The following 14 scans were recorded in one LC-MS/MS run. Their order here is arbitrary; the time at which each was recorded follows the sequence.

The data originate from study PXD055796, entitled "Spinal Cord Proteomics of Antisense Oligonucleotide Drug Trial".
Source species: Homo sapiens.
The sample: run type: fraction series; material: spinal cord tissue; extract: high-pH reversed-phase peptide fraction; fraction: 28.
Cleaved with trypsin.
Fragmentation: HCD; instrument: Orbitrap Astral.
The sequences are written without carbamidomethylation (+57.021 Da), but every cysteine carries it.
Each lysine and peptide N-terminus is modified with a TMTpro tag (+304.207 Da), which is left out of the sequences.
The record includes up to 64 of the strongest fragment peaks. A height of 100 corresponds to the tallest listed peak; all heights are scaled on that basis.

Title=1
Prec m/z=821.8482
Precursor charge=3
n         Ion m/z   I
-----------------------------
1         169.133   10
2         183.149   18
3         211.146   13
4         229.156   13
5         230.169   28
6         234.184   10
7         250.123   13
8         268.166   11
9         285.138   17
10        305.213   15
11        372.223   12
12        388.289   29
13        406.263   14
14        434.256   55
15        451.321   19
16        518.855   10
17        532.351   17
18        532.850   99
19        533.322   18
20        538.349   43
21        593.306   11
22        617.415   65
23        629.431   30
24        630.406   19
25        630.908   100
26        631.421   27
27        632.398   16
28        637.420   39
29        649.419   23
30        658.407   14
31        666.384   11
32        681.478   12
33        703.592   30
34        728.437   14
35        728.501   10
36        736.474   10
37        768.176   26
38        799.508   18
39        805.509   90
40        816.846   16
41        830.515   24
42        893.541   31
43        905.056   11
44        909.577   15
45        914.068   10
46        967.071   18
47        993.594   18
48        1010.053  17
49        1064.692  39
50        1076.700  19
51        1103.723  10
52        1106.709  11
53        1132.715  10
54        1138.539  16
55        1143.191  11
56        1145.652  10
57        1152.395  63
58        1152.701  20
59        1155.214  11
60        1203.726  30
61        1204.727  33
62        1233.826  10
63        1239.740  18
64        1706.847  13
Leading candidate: EVVKPVPITSPAVSK - very strong
Fragment assignments: PAV internal (268.166); intact tag (305.213); a1 (406.263); b1 (434.256); y1 (451.321); b4 2+ (532.850); b2 (533.322); y2 (538.349); VKP internal (629.431); b6 2+ (630.908); b3 (632.398); y3 (637.420); VVKP internal (728.501); y5 (805.509); b12-H2O 2+ (905.056); b12 2+ (914.068); y7 (993.594); b4 (1064.692); y9 (1203.726); y9 M+1 (1204.727)
Retention time: 7.7 min

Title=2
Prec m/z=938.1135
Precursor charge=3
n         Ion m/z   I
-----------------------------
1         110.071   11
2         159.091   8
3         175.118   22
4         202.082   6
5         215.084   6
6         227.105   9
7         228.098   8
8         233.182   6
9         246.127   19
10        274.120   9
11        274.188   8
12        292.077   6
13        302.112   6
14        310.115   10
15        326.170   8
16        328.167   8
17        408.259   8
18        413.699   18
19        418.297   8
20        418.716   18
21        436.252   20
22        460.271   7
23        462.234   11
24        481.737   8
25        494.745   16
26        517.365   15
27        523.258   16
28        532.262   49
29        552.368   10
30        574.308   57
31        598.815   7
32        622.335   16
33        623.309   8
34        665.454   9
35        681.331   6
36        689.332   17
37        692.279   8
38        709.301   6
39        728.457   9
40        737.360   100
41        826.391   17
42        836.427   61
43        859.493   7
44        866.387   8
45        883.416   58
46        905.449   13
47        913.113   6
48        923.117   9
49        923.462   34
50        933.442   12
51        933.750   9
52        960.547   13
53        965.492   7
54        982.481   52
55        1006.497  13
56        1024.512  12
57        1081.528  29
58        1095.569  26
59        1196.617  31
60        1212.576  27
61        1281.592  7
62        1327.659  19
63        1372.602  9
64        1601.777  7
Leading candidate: MWDVSTGMCLMTLVGHDNWVR - very strong
Fragment assignments: H immonium (110.071); W immonium (159.091); y1 (175.118); CL-CO internal (246.127); CL internal (274.120); y2 (274.188); MC internal (292.077); WD internal (302.112); GHD internal (310.115); a1 (408.259); y6 2+ (413.699); b1 (436.252); y3 (460.271); y4 (574.308); y10 2+ (598.815); b2 (622.335); y5 (689.332); b3 (737.360); y6 (826.391); b4 (836.427); y7-NH3 (866.387); y7 (883.416); b5-H2O (905.449); b5 (923.462); y8 (982.481); b6-H2O (1006.497); b6 (1024.512); b7 (1081.528); y9 (1095.569); y10 (1196.617); b8 (1212.576); y11 (1327.659); b9 (1372.602)
Retention time: 14.8 min

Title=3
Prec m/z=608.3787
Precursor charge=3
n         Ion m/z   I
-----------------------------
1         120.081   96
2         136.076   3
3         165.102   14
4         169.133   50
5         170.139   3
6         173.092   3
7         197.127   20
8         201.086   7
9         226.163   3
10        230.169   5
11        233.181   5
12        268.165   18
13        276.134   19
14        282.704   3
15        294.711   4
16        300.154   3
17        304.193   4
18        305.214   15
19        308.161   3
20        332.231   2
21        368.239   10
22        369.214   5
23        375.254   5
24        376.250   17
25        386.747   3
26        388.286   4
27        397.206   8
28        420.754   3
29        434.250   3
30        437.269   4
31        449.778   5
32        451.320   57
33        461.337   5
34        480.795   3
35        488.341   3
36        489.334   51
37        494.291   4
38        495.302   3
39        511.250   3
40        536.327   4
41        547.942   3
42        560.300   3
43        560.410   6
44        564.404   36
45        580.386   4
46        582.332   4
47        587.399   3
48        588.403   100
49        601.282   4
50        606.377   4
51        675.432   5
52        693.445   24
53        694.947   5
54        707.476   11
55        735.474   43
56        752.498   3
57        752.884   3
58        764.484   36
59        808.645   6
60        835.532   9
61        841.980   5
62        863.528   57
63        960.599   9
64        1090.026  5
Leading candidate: ALVFQPVAELK - very strong
Fragment assignments: F immonium (120.081); PV-CO internal (169.133); PV-CO internal M+1 (170.139); AE-CO internal (173.092); PV internal (197.127); AE internal (201.086); y1 2+ (226.163); PVA internal (268.165); FQ internal (276.134); y2 2+ (282.704); VAE internal (300.154); intact tag (305.214); b1 (376.250); PVAE internal (397.206); y1 (451.320); a2 (461.337); b2 (489.334); y7-NH3 2+ (536.327); a3 (560.410); y2 (564.404); b3 (588.403); y3-H2O (675.432); y3 (693.445); a4 (707.476); b4 (735.474); y4 (764.484); a5 (835.532); b5 (863.528)
Retention time: 12.5 min

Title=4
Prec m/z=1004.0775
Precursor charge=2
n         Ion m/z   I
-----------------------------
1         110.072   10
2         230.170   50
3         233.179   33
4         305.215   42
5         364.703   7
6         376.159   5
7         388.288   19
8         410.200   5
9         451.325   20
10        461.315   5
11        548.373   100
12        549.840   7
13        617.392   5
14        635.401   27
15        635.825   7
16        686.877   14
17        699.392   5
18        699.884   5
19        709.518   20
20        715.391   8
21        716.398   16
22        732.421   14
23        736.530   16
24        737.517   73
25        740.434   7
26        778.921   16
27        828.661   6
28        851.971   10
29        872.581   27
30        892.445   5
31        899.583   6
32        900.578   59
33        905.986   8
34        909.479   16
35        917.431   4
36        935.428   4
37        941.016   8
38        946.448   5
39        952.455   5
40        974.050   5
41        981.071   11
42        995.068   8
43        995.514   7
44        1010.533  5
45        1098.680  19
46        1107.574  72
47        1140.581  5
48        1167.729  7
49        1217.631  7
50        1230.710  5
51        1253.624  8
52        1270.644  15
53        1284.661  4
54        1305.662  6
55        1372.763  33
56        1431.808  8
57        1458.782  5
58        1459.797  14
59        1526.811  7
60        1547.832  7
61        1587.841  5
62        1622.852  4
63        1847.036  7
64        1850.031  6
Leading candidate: KYPTCNSPK - very strong
Fragment assignments: intact tag (305.215); y1 (451.325); y2 (548.373); b4 2+ (549.840); y3-H2O (617.392); y3 (635.401); y8 2+ (635.825); b6 2+ (686.877); a1 (709.518); y4-NH3 (732.421); b1 (737.517); b8 2+ (778.921); a2 (872.581); y5-NH3 (892.445); b2 (900.578); y5 (909.479); precursor-H2O 2+ (995.068); y6 (1010.533); b4 (1098.680); y7 (1107.574); y8-NH3 (1253.624); y8 (1270.644); b6 (1372.763); b7 (1459.797)
Retention time: 2.0 min

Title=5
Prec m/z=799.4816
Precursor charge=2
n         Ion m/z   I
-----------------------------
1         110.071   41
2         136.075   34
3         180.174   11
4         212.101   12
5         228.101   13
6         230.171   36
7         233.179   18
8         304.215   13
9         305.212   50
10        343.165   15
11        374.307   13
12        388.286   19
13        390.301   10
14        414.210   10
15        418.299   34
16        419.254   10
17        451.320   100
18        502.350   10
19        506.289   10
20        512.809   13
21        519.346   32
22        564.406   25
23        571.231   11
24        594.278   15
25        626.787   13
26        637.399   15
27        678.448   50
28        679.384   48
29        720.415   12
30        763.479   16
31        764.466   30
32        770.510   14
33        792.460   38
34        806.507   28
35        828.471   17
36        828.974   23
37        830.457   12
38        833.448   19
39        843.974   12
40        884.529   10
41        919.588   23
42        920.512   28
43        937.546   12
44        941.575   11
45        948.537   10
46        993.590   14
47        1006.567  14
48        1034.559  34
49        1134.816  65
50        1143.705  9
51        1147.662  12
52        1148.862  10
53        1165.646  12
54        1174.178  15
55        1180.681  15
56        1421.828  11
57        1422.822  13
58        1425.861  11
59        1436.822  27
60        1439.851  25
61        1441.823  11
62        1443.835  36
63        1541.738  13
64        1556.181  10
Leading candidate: LTCLQNLK - very strong
Fragment assignments: intact tag (305.212); a1 (390.301); b1 (418.299); y1 (451.320); b2 (519.346); y2 (564.406); y3 (678.448); b3 (679.384); a4 (764.466); b4 (792.460); y4 (806.507); y5 (919.588); b5 (920.512); a6 (1006.567); b6 (1034.559); b7 (1147.662); y7 (1180.681)
Retention time: 8.3 min

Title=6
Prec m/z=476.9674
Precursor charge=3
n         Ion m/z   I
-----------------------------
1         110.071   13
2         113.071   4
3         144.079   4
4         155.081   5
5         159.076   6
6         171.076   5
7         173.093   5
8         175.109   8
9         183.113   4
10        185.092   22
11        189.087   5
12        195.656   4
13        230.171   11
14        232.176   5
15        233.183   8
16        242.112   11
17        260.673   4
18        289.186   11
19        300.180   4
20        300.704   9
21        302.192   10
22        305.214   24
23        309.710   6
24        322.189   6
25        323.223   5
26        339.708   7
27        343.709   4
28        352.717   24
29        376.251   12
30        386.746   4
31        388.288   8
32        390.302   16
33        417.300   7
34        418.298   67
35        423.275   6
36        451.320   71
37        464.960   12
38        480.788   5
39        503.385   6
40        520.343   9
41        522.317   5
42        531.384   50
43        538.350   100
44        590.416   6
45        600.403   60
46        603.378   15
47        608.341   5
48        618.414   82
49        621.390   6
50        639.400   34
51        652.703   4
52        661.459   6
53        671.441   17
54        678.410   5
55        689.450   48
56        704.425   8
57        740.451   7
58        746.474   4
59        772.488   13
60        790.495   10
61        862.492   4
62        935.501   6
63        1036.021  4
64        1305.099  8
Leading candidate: ILSATTSK - very strong
Fragment assignments: AT-H2O internal (155.081); SA internal (159.076); TS-H2O internal (171.076); AT internal (173.093); TS internal (189.087); y2-H2O 2+ (260.673); y6 3+ (300.180); intact tag (305.214); a1 (390.302); b1 (418.298); y1 (451.320); a2 (503.385); y2-H2O (520.343); b2 (531.384); y2 (538.350); a3 (590.416); b3-H2O (600.403); b3 (618.414); y3-H2O (621.390); y3 (639.400); a4 (661.459); b4-H2O (671.441); b4 (689.450); y4 (740.451); b5-H2O (772.488); b5 (790.495)
Retention time: 5.3 min

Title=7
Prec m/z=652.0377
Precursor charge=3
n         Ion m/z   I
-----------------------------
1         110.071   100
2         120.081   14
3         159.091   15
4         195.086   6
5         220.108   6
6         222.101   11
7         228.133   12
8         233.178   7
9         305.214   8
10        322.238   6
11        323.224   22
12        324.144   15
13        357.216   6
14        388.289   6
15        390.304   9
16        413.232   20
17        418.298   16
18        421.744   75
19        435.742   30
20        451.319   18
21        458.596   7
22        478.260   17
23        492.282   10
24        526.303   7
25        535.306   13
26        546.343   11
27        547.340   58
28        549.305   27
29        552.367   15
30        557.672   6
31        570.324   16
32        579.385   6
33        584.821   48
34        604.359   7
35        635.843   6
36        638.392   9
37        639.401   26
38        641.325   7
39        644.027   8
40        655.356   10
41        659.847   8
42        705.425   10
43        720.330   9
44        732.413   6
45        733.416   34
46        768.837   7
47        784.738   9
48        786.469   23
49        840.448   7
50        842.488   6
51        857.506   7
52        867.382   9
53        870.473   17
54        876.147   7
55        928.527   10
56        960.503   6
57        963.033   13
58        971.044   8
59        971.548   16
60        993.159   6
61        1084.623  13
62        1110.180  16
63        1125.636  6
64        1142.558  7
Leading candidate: IEWHLNAFSTK - very strong
Fragment assignments: H immonium (110.071); F immonium (120.081); W immonium (159.091); LN internal (228.133); intact tag (305.214); WH internal (324.144); a1 (390.304); b1 (418.298); b4 2+ (435.742); y1 (451.319); b5 2+ (492.282); b2 (547.340); b6 2+ (549.305); y2 (552.367); b7 2+ (584.821); y3 (639.401); a3 (705.425); b3 (733.416); y4 (786.469); a4 (842.488); y5 (857.506); b4 (870.473); y6 (971.548); y7 (1084.623)
Retention time: 9.4 min

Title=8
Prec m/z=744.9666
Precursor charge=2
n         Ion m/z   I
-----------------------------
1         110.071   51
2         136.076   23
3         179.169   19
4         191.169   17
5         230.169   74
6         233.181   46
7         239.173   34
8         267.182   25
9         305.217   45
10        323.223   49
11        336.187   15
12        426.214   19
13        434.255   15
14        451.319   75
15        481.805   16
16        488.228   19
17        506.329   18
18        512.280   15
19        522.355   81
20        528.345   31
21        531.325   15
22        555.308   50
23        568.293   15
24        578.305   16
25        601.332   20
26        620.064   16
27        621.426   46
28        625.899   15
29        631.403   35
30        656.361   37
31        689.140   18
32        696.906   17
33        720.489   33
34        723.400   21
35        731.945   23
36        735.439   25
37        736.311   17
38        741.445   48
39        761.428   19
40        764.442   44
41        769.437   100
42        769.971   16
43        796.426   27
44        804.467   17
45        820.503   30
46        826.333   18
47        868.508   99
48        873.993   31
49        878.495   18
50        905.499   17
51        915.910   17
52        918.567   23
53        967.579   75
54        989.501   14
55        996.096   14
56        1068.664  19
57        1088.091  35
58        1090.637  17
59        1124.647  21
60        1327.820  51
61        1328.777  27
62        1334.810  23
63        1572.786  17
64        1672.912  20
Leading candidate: SYTLVVAK - very strong
Fragment assignments: Y immonium (136.076); y1 (451.319); y2 (522.355); b2 (555.308); y3 (621.426); b3 (656.361); y4 (720.489); a4 (741.445); b4 (769.437); b5 (868.508); b6 (967.579)
Retention time: 7.0 min

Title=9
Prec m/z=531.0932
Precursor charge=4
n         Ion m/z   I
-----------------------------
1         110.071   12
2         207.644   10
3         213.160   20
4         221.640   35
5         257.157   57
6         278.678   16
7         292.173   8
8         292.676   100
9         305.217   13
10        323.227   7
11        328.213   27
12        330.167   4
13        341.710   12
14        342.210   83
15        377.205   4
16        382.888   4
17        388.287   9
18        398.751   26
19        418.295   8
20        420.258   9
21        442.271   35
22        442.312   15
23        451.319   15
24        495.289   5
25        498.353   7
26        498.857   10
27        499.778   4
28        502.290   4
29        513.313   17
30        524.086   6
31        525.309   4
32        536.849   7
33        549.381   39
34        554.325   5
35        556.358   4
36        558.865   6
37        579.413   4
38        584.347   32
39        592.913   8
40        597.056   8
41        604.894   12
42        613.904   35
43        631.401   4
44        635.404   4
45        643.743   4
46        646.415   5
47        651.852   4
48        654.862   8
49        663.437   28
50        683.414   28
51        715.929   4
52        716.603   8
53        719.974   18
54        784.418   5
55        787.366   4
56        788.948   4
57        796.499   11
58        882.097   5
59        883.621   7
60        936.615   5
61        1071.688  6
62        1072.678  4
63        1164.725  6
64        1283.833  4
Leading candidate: HAAVLVETIKK - very strong
Fragment assignments: H immonium (110.071); VL internal (213.160); b1 2+ (221.640); b2 2+ (257.157); b3 2+ (292.676); VET internal (330.167); b4 2+ (342.210); b5 2+ (398.751); b1 (442.271); y2 2+ (442.312); y1 (451.319); y3 2+ (498.857); b2 (513.313); y4 2+ (549.381); b8-H2O 2+ (554.325); a3 (556.358); b3 (584.347); y5-H2O 2+ (604.894); y5 2+ (613.904); y6 2+ (663.437); b4 (683.414); y7 2+ (719.974); b5 (796.499); y2 (883.621)
Retention time: 5.1 min

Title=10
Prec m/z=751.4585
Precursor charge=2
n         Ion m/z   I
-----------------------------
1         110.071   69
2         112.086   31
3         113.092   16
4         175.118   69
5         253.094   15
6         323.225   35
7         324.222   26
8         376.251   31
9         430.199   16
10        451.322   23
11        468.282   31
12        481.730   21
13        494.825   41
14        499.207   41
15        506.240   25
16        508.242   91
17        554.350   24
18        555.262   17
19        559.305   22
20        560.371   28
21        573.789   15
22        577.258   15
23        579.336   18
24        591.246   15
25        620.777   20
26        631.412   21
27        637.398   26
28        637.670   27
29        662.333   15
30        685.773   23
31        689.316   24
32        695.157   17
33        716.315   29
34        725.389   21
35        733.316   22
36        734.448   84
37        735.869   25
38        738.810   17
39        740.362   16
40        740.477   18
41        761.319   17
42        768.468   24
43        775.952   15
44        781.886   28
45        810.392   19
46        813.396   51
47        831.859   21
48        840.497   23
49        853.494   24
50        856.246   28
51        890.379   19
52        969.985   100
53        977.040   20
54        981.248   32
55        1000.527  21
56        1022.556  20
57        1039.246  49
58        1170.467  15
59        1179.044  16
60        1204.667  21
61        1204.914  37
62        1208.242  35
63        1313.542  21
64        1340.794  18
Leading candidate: ALAAHPWK - very strong
Fragment assignments: H immonium (110.071); b1 (376.251); y1 (451.322); b3 (560.371); b4 (631.412); y2 (637.398); y3 (734.448); a5 (740.477); b5 (768.468); y4-H2O (853.494)
Retention time: 4.3 min

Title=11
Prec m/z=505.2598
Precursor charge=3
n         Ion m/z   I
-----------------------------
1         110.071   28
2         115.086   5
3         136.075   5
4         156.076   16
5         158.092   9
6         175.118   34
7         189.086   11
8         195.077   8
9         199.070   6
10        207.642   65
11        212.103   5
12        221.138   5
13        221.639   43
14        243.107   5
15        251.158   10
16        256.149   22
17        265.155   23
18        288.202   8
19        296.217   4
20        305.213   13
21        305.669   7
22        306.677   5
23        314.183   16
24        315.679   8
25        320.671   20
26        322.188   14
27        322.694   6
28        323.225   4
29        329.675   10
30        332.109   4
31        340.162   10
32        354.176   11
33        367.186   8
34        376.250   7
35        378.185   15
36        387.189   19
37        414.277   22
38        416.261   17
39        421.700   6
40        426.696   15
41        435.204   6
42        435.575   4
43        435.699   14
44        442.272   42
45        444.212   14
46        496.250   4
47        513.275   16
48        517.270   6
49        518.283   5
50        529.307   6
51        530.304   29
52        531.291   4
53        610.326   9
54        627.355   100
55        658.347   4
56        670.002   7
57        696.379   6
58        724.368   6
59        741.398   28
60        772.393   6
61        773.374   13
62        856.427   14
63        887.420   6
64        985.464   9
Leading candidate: HSEDNPNQIR - very strong
Fragment assignments: H immonium (110.071); y1-NH3 (158.092); y1 (175.118); NP internal (212.103); b1 2+ (221.639); NQ internal (243.107); b2-H2O 2+ (256.149); b2 2+ (265.155); y2 (288.202); intact tag (305.213); y5-NH3 2+ (305.669); y5 2+ (314.183); b3-H2O 2+ (320.671); b3 2+ (329.675); SED internal (332.109); PNQ internal (340.162); b4-H2O 2+ (378.185); b4 2+ (387.189); a1 (414.277); y3 (416.261); b5-H2O 2+ (435.204); b5-NH3 2+ (435.699); b1 (442.272); b5 2+ (444.212); y4-NH3 (513.275); b2 (529.307); y4 (530.304); y5-NH3 (610.326); y5 (627.355); b3 (658.347); y6-NH3 (724.368); y6 (741.398); b4 (773.374); y7 (856.427); b5 (887.420); y8 (985.464)
Retention time: 1.4 min

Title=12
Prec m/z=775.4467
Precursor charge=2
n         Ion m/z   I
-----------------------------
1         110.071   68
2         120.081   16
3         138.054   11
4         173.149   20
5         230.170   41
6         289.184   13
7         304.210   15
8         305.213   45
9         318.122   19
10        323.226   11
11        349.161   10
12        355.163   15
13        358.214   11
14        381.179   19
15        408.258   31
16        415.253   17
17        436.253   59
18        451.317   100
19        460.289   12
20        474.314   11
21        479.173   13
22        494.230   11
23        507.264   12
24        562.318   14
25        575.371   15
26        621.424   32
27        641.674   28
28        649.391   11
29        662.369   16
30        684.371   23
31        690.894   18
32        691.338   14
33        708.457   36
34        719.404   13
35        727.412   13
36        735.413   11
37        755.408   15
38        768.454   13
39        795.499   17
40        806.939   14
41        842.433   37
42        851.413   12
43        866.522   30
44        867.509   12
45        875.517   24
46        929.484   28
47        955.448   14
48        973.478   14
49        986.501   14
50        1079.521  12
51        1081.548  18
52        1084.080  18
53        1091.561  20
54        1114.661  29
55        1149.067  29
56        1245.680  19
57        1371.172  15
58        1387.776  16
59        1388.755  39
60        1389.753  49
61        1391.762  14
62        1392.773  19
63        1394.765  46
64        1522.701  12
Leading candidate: MFTASSGIK - very strong
Fragment assignments: F immonium (120.081); intact tag (305.213); a1 (408.258); b1 (436.253); y1 (451.317); y3 (621.424); b3 (684.371); y4 (708.457); a4 (727.412); b4 (755.408); y5 (795.499); b5 (842.433); y6 (866.522); b6 (929.484); b7 (986.501); b8-H2O (1081.548); y8 (1114.661)
Retention time: 6.7 min

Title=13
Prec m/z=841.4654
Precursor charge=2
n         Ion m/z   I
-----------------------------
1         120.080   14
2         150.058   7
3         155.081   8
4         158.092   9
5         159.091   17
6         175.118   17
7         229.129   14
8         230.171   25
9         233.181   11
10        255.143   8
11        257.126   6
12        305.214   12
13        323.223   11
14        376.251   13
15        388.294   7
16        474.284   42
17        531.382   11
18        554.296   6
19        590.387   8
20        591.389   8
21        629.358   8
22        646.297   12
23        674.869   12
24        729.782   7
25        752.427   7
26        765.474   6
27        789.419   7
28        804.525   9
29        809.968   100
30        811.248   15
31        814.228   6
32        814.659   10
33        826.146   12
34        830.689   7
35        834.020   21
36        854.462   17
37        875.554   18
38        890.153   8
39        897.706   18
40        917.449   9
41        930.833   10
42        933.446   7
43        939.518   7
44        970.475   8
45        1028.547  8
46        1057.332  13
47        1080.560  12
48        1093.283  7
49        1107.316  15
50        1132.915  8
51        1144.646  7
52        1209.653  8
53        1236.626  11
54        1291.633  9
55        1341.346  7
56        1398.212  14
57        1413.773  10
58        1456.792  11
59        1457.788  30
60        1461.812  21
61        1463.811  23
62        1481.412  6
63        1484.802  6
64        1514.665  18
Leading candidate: ATLTLAM[+15.9949]ADWLR - very strong
Fragment assignments: y1-NH3 (158.092); W immonium (159.091); y1 (175.118); intact tag (305.214); b1 (376.251); y3 (474.284); b3 (590.387); b5 (804.525); b6 (875.554)
Retention time: 11.6 min

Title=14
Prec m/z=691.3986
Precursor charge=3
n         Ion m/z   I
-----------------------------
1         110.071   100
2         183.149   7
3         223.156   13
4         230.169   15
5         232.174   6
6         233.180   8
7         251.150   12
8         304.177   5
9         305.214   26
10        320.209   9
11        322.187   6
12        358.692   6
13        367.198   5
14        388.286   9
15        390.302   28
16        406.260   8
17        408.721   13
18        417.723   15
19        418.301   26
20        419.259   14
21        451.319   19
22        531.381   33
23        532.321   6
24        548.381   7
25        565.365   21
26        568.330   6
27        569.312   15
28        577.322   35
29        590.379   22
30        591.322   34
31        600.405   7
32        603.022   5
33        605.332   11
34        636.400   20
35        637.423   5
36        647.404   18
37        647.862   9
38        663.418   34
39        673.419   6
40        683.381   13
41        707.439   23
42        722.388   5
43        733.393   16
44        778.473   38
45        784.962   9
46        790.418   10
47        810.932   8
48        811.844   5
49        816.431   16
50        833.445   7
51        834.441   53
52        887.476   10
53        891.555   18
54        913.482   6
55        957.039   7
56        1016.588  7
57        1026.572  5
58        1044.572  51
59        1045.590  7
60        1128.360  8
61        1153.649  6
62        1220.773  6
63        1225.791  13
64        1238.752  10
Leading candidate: NWQTPLHIAAANK - very strong
Fragment assignments: H immonium (110.071); LH-CO internal (223.156); LH internal (251.150); intact tag (305.214); HIA internal (322.187); b1 (419.259); y1 (451.319); PLHIA internal (532.321); y2 (565.365); b7 2+ (591.322); b2 (605.332); y3 (636.400); b8 2+ (647.862); b9 2+ (683.381); y4 (707.439); b3 (733.393); y5 (778.473); b4-H2O (816.431); b4 (834.441); y6 (891.555); b5-H2O (913.482); a6 (1016.588); b6-H2O (1026.572); b6 (1044.572); y9 (1238.752)
Retention time: 7.0 min